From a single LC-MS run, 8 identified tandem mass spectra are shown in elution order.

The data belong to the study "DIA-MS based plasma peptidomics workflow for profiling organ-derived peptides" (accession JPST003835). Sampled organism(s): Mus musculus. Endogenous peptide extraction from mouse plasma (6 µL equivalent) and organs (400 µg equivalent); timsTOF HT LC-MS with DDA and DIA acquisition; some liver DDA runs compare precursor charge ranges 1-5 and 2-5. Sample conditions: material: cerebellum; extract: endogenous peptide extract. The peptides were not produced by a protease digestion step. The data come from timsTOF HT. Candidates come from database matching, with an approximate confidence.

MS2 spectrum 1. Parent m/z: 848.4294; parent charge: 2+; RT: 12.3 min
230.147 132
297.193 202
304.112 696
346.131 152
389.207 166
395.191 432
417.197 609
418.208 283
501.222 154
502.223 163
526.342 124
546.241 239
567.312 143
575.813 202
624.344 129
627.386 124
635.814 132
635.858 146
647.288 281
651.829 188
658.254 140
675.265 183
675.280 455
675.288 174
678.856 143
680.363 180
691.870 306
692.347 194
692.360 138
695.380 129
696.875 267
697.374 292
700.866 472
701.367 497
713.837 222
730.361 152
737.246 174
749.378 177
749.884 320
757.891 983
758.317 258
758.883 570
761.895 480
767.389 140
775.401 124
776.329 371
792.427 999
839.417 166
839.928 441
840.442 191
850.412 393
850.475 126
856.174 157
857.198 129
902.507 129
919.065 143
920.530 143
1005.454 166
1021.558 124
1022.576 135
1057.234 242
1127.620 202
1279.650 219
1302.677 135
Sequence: SSEIEETKPAKTVNY (99%)
Peak labels:
ion	m/z
y7	792.427
b14 2+	757.891
b3	304.112
b4	417.197
b13 2+ M+1	701.367
b13 2+	700.866
b6	675.280
p-NH3 2+	839.928
y3	395.191
b7	776.329
b14-NH3 2+ M+1	749.884
b13-H2O 2+	691.870
y12 2+ M+1	697.374
a6	647.288
y12 2+	696.875
b7-H2O	758.317
b5	546.241
y11	1279.650
internal KPA	297.193
y10 2+	575.813
b14-NH3 2+	749.378
p-H2O 2+	839.417
internal EIEE	501.222
y8	920.530
b13-NH3 2+	692.360
internal TK	230.147
y5	624.344
y6	695.380
y8-H2O	902.507
y7-NH3	775.401
y9	1021.558

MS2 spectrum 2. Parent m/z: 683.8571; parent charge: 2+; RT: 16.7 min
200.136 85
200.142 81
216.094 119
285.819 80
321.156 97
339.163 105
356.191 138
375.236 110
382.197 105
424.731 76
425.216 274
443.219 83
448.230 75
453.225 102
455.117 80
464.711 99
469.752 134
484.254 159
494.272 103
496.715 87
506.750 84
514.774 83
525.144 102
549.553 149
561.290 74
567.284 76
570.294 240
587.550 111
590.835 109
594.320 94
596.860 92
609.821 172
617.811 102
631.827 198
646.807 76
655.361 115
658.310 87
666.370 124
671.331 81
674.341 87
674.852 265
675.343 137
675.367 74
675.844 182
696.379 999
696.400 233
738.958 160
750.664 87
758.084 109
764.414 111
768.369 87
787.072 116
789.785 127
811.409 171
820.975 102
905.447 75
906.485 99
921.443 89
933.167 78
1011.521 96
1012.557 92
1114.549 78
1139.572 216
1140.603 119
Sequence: NLQSLDPSHRIS (99%)
Peak labels:
ion	m/z
y6	696.379
b4-H2O	425.216
p-H2O 2+	674.852
y10 2+	570.294
y10	1139.572
p-NH3 2+ M+1	675.844
y7	811.409
b3	356.191
p-NH3 2+	675.343
y3	375.236
b3-NH3	339.163
y8-H2O	906.485
y9	1011.521
b4	443.219
a2	200.142
b6	671.331
y10-H2O 2+	561.290

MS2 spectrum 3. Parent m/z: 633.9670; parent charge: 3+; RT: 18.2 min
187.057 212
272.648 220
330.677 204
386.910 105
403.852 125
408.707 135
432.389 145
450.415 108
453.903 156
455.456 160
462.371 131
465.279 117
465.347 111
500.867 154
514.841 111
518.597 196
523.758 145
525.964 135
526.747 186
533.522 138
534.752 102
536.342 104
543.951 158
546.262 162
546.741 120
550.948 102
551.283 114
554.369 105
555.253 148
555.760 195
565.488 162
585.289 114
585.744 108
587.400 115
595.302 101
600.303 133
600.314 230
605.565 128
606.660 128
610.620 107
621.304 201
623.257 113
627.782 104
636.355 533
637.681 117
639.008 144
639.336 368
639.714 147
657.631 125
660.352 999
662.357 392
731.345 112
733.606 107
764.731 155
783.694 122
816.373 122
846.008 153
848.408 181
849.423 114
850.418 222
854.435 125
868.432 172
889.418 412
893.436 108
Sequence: KGASQAGMTGYGMPRQIM[+15.9949] (90%)
Peak labels:
ion	m/z
y5	660.352
b10	889.418
b7	600.314
y5 2+	330.677
b12 2+ M+1	555.760
b11 2+	526.747
y7	848.408
y4-NH3	546.262
b12 2+	555.253
b12-NH3 2+	546.741
b8	731.345
y9 2+	534.752

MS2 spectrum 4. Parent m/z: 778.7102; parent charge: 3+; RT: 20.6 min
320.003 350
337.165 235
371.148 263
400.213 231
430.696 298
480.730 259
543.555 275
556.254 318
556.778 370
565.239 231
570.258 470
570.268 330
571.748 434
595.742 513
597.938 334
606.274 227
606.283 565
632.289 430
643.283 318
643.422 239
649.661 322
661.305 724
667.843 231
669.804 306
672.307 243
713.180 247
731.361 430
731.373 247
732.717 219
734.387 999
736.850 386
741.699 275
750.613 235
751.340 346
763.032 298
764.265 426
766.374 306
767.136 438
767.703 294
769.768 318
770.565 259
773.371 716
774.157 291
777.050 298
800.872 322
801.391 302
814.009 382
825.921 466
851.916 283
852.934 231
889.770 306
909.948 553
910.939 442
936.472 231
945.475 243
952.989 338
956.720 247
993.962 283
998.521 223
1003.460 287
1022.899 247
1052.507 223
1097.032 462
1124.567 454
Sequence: [+42.0106]-TSTGKDGGGAQHAQYVGPYRLE (90%)
Peak labels:
ion	m/z
y6	734.387
b14-NH3 2+	661.305
b12 2+	570.258
y9	1124.567
b6	632.289
b15 2+	751.340
b16 2+	800.872
b14 2+	669.804
y13 2+	766.374
y16 2+	851.916
y3-NH3	400.213
y20 2+	1052.507

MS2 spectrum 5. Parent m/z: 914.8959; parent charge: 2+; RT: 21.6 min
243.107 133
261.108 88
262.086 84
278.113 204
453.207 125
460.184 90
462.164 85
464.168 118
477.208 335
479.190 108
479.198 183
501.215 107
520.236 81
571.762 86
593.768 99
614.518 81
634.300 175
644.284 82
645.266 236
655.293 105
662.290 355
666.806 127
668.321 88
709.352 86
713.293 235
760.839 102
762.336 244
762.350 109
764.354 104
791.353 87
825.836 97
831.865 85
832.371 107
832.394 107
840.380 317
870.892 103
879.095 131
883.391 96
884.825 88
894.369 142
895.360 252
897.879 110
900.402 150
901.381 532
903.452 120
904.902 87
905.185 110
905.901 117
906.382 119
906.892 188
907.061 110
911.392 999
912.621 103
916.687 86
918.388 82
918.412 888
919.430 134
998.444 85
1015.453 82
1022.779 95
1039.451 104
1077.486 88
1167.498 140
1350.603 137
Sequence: QQGYGQQGAPTSFSNQM (99%)
Peak labels:
ion	m/z
y8	911.392
b9	918.412
b9-NH3	901.381
b6	662.290
b4	477.208
b6-NH3	645.266
y6	713.293
y2	278.113
b9-H2O	900.402
y8-NH3	894.369
y11	1167.498
b13	1350.603
internal NQ	243.107
p-NH3 2+	906.382
p-H2O 2+	905.901
y4	479.190
y10	1039.451
b4-NH3	460.184
y4-NH3	462.164
b10-NH3	998.444
b6-H2O	644.284
b10	1015.453
internal PTSFS	520.236

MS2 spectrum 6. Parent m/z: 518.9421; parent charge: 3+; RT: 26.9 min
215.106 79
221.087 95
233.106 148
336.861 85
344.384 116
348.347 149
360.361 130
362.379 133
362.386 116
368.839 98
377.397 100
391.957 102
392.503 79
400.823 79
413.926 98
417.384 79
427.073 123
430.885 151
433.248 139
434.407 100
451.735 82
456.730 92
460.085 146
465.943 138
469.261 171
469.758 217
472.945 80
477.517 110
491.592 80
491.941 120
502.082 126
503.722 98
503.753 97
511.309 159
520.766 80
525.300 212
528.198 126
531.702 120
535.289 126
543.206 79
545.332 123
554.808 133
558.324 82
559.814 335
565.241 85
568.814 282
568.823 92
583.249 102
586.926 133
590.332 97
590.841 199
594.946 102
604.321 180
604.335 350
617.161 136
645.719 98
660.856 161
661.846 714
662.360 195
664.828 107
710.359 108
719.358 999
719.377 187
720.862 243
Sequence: RPRMNIPALSADDV (90%)
Peak labels:
ion	m/z
b13 2+	719.358
b12 2+	661.846
b11 2+	604.335
b10-H2O 2+	559.814
b9 2+	525.300
y2	233.106
b7 2+	433.248
b13-H2O 2+	710.359
b10 2+	568.823
y2-H2O	215.106

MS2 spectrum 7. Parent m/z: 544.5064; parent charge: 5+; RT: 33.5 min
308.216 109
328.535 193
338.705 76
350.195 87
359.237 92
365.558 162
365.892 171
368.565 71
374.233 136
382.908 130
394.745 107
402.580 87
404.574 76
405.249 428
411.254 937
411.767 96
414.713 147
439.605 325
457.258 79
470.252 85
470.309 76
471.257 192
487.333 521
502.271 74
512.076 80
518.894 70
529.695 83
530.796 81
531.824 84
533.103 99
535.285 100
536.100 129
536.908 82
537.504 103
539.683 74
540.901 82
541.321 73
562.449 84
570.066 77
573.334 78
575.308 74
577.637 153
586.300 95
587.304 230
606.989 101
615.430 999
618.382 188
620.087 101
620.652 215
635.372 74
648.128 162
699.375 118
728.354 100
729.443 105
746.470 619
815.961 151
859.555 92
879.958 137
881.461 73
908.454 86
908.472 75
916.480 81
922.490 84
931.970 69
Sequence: [+42.0106]-SGKDRIEIFPSRMAQTIMKARLK (90%)
Peak labels:
ion	m/z
y5	615.430
y6	746.470
y4	487.333
b16 3+	620.652
b8 2+	471.257
y14 2+	815.961
b7 2+	414.713
b15 2+	879.958
b6	699.375
y5 2+	308.216
y6-NH3	729.443
b5	586.300
y7	859.555
b6 2+	350.195
p-H2O 5+	540.901
y4-NH3	470.309

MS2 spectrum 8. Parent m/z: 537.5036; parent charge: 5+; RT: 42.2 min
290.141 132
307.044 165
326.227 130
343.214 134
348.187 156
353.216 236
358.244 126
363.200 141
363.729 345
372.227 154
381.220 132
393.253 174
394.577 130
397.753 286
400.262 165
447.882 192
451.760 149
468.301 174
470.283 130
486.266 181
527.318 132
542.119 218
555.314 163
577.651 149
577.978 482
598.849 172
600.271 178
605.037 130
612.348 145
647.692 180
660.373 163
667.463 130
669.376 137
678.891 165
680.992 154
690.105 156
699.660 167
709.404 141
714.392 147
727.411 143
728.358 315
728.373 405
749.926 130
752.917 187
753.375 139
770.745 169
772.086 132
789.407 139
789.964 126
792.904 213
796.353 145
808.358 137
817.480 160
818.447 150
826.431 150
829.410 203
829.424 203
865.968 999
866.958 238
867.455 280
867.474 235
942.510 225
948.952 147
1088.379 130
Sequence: EKIMKLPLPESLKAYLTYFRDK (90%)
Peak labels:
ion	m/z
y14 2+	865.968
y5	728.373
b3-H2O	353.216
y7	942.510
y6	829.424
y12 2+	752.917
y16 3+	647.692
b8-H2O 2+	468.301
internal PESLK	555.314
b6 2+	372.227
y14 3+	577.651
b5-H2O	612.348
y11 2+	709.404
internal MKLP	470.283
b14 2+	789.964